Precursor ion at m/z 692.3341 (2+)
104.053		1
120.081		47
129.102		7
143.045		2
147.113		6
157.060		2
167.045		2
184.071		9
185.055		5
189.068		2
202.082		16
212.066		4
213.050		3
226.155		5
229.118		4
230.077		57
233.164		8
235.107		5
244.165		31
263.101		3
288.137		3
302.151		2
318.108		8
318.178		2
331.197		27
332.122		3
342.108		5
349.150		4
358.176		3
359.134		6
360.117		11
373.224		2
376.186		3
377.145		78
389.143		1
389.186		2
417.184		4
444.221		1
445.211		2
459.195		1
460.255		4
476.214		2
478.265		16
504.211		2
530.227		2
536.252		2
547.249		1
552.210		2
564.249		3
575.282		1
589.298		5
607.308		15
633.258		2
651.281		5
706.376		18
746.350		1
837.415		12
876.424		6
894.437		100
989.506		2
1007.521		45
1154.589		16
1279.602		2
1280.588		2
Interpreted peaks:
104.053	immonium M
120.081	immonium F
129.102	y(1)-H2O
147.113	y(1)
189.068	int(GM)
202.082	a(2)
212.066	b(2)-H2O
213.050	b(2)-NH3
226.155	y(2)-H2O
229.118	int(VE)
230.077	b(2)
235.107	int(FS)
244.165	y(2)
263.101	int(DF)
288.137	int(GMV)
302.151	int(LGM)
318.178	int(FLG)
331.197	y(3)
349.150	a(3)
359.134	b(3)-H2O
360.117	b(3)-NH3
376.186	int(DFL)
377.145	b(3)
460.255	y(4)-H2O
478.265	y(4)
530.227	b(5)-NH3
547.249	b(5)
589.298	y(5)-H2O
607.308	y(5)
706.376	y(6)
837.415	y(7)
876.424	y(8)-H2O
894.437	y(8)
989.506	y(9)-H2O
1007.521	y(9)
1154.589	y(10)
Top hit: NDFLGMVEFSPK
Confidence in the match: very high
Formula: C63H94N14O19S
Precursor error: -0.3 ppm
Cleavages seen: 10 of 11
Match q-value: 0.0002
Residues whose order the peaks leave open: N1-D2

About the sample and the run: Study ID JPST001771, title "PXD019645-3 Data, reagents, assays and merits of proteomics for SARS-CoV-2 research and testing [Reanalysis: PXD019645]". Recorded for this sample: material: cells. Enzyme: trypsin. The instrument in this experiment was Orbitrap Fusion Lumos.